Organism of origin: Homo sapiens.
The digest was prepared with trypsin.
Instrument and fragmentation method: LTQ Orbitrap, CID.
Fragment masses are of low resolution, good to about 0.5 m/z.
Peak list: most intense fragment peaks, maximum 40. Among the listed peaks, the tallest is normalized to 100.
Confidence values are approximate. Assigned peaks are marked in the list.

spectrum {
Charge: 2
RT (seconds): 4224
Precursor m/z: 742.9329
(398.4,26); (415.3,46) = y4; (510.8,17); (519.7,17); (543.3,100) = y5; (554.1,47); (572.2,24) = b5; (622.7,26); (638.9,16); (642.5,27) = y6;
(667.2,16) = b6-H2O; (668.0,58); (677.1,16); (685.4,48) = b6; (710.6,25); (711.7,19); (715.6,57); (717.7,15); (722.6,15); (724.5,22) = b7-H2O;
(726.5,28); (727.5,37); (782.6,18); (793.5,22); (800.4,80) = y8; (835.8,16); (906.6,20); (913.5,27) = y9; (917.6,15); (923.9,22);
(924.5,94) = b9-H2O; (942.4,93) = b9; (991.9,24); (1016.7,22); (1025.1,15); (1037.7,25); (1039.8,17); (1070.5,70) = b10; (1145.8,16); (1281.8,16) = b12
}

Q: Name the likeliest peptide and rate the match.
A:
* MLITILGTVKPNAN (99%)